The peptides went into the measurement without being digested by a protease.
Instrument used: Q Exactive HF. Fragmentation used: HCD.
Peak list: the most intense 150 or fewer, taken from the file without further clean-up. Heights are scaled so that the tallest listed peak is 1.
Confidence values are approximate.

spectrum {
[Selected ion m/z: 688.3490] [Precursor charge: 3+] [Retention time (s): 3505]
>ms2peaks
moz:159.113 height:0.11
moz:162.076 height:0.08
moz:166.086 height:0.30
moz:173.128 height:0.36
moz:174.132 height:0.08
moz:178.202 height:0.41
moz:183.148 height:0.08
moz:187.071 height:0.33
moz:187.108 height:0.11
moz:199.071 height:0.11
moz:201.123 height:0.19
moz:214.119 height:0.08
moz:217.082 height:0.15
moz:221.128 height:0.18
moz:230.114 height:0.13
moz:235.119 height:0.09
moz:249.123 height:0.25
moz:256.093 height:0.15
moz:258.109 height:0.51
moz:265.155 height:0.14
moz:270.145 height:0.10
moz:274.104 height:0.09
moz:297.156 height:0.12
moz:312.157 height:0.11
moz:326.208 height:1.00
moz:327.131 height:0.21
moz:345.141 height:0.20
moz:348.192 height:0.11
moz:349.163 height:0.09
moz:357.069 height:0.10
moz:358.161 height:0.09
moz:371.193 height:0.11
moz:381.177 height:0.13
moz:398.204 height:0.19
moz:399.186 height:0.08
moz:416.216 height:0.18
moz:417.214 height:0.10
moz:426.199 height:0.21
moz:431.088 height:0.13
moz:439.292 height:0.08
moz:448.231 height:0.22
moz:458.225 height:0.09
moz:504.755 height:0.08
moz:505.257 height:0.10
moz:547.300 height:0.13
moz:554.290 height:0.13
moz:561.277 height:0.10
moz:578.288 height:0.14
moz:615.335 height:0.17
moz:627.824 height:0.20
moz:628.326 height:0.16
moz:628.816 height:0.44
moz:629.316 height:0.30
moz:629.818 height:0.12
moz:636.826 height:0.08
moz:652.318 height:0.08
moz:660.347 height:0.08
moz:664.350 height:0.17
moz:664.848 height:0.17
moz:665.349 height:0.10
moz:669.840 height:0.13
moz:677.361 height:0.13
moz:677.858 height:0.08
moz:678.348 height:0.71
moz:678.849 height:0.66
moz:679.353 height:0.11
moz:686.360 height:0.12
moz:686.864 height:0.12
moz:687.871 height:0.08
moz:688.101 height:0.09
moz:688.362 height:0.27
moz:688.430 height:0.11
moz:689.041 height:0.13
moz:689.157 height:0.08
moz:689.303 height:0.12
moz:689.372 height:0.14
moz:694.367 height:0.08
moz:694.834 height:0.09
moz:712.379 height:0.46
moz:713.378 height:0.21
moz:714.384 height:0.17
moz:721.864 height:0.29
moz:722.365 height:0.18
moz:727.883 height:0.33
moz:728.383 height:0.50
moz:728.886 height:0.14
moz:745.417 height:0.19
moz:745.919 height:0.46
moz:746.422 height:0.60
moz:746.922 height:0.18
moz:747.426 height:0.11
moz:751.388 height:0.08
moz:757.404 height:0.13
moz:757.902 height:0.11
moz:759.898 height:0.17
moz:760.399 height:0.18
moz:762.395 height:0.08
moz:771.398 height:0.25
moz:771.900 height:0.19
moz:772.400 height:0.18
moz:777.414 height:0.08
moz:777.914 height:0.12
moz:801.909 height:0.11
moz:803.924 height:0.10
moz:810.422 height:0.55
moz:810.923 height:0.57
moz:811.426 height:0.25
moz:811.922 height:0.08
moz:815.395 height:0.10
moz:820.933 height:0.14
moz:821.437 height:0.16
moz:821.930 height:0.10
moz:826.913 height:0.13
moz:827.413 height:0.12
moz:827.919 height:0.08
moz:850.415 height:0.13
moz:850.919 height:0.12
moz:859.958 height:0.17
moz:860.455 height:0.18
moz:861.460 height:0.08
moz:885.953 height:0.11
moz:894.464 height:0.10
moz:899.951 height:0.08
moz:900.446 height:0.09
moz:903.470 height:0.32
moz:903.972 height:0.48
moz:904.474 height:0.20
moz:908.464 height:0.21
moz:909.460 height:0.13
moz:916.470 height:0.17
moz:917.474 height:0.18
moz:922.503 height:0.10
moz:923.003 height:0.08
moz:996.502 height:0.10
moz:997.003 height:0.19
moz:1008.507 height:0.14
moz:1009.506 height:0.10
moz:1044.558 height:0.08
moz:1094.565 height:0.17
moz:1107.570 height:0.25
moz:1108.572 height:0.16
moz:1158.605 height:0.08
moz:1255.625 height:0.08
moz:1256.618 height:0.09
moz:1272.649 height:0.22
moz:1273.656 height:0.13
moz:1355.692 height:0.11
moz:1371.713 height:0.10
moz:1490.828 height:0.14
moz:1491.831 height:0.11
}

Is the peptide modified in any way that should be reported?
Nope.

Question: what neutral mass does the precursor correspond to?
2062.025 Da, which is the difference m/z − 1.00728 multiplied by 3.

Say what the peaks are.
166.086: y1, 265.155: y2, 712.379: y6, 916.470: y8, 1044.558: y9, 1158.605: y10, 1272.649: y11, 636.826: y11++, 1371.713: y12, 686.360: y12++, 759.898: y13++, 810.422: y14++, 859.958: y15++, 903.470: y16++, 996.502: y18++, 258.109: b3, 345.141: b4, 850.415: b16++, 899.951: b17++, 1255.625: y11-NH3, 751.388: y13-NH3++, 801.909: y14-NH3++, 894.464: y16-H2O++, 327.131: b4-H2O, 426.199: b5-H2O, 230.114: a3, 256.093: internal-GES-H2O, 274.104: internal-GES, 348.192: internal-VTF, 349.163: internal-PHN, 448.231: internal-PHNV, 547.300: internal-PHNVV, 686.864: y12++ isotope, 713.378: y6 isotope, 714.384: y6 2nd isotope, 760.399: y13++ isotope, 810.923: y14++ isotope, 811.426: y14++ 2nd isotope, 811.922: y14++ 3rd isotope, 850.919: b16++ isotope, 860.455: y15++ isotope, 900.446: b17++ isotope, 903.972: y16++ isotope, 904.474: y16++ 2nd isotope, 917.474: y8 isotope, 997.003: y18++ isotope, 1256.618: y11-NH3 isotope, 1273.656: y11 isotope

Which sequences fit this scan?
AGESVTFVNNKGFPHNVVF
ID confidence: very strong, 99%